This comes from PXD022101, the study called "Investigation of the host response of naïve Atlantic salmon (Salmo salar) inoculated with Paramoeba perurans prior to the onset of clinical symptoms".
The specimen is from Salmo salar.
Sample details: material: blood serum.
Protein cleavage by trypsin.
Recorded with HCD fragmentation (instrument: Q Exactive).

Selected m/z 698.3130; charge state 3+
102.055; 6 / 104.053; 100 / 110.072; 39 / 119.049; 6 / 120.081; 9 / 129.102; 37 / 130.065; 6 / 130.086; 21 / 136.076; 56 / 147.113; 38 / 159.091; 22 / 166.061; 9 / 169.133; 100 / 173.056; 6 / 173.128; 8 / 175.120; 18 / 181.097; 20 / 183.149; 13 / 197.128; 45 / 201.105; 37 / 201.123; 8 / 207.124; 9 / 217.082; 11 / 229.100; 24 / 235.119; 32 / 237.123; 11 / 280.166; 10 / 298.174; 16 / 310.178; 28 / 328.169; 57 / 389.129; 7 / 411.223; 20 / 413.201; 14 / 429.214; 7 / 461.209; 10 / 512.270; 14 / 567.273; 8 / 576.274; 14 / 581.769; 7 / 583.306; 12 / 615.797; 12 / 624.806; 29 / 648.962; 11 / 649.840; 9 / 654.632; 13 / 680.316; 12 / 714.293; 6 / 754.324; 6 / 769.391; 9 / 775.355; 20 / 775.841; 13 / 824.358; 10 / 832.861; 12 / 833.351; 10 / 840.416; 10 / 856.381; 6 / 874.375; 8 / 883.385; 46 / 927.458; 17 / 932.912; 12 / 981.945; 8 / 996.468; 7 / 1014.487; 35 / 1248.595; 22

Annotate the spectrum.
147.11 y1+ +K, 310.18 y2+ +Y, 411.22 y3+ +T, 512.27 y4+ +T, 583.31 y5+ +A, 769.39 y6+ +W, 840.42 y7+ +A, 927.46 y8+ +S, 1014.49 y9+ +S, 576.27 y10++ +H, 1248.60 y11+ +P, 624.81 y11++, 775.36 y14++ +GDE, 832.86 y15++ +D, 883.39 y16++ +T, 932.91 y17++ +V, 654.63 y18+++ +P, 229.10 b2+ +MP, 328.17 b3+ +V, 429.21 b4+ +T, 129.10 y1-H2O+, 130.09 y1-NH3+, 996.47 y9-H2O+, 567.27 y10-H2O++, 615.80 y11-H2O++, 680.32 y12-H2O++, 824.36 y15-NH3++, 874.38 y16-H2O++, 201.11 a2+, 169.13 internal PV-CO, 173.06 internal DG, 173.13 internal VT-CO, 197.13 internal PV, 201.12 internal VT, 207.12 internal PH-CO, 217.08 internal TD, 235.12 internal PH, 280.17 internal PVT-H2O, 298.17 internal PVT, 389.13 internal TDGD, 413.20 internal PVTD, 102.06 immonium E, 104.05 immonium M, 110.07 immonium H, 136.08 immonium Y, 159.09 immonium W

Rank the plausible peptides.
MPVTDGDEPHSSAWATTYK
How sure: 99%